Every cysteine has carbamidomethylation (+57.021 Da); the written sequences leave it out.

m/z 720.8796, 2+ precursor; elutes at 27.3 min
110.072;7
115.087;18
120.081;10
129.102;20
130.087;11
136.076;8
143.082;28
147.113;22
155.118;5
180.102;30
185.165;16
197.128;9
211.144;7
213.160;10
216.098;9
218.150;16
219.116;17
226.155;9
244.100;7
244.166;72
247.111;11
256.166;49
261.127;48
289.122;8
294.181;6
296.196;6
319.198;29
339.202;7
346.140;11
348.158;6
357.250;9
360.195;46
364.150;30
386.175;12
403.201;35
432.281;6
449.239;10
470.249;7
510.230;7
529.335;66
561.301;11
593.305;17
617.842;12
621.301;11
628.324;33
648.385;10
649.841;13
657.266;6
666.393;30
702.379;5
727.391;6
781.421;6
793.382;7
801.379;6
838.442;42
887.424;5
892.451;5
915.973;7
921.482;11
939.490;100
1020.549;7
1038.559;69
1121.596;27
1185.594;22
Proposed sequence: [Carbamyl]-VIM[Oxidation]VTGDHPITAK [highly likely, 90%]
Modifications: carbamylation on the N-terminus and oxidation on M3
Mass error: +0.3 ppm
Explained intensity: 69%
Backbone bonds with an ion: 12 of 12
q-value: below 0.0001
Measured neutral mass: 1439.745 Da
Order not fixed by the main ion series: none
Annotation:
- 147.113: y1
- 218.150: y2
- 319.198: y3
- 432.281: y4
- 529.335: y5
- 666.393: y6
- 781.421: y7
- 838.442: y8
- 939.490: y9
- 470.249: y9++
- 1038.559: y10
- 1185.594: y11
- 593.305: y11++
- 649.841: y12++
- 143.082: b1
- 256.166: b2
- 403.201: b3
- 129.102: y1-H2O
- 130.087: y1-NH3
- 648.385: y6-H2O
- 921.482: y9-H2O
- 1020.549: y10-H2O
- 1121.596: y11-CH4SO
- 561.301: y11-CH4SO++
- 617.842: y12-CH4SO++
- 339.202: b3-CH4SO
- 115.087: a1
- 211.144: int. PI
- 219.116: int. M[Oxidation]V-CO
- 247.111: int. M[Oxidation]V
- 261.127: int. IM[Oxidation]
- 348.158: int. M[Oxidation]VT
- 360.195: int. IM[Oxidation]V
- 110.072: H immonium

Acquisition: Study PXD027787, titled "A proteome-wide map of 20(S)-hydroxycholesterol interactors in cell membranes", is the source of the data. Taxonomy: Mus musculus. Conditions of this sample: strain: NIH3T3; material: cell lysate; extract: biotinylated 20(S)-hydroxycholesterol probe pulldown. Digest: trypsin. Fragmentation was done with HCD.